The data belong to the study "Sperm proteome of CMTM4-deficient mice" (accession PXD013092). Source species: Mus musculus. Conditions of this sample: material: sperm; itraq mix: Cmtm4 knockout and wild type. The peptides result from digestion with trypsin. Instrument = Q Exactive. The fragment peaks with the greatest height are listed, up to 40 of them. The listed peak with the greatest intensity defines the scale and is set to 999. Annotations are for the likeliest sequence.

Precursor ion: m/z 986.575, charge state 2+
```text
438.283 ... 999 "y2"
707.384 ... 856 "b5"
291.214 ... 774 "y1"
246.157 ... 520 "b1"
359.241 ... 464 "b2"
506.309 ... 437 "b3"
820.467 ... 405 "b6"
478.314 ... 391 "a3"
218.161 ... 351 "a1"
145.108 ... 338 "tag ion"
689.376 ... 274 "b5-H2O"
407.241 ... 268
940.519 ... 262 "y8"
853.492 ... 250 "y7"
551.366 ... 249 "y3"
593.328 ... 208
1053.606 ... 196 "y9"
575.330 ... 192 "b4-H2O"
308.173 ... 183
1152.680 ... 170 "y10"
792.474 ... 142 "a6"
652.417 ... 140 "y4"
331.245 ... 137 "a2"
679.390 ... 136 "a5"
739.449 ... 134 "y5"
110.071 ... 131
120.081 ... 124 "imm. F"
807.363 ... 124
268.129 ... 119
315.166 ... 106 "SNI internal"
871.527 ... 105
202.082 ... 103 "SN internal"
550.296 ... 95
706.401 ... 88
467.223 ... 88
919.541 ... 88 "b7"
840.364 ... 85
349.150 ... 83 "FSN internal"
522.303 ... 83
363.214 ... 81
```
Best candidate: [+144.1021]-TLFSNIVLSGGSTLFK[+144.1021] (near certain, 99%)
Modified residues: an iTRAQ 4-plex tag on the N-terminus and an iTRAQ 4-plex tag on K16
Matched intensity: 83%
Bonds covered: 13 of 15
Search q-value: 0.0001
Neutral mass: 1971.135 Da
Residues whose order the peaks leave open: S4-N5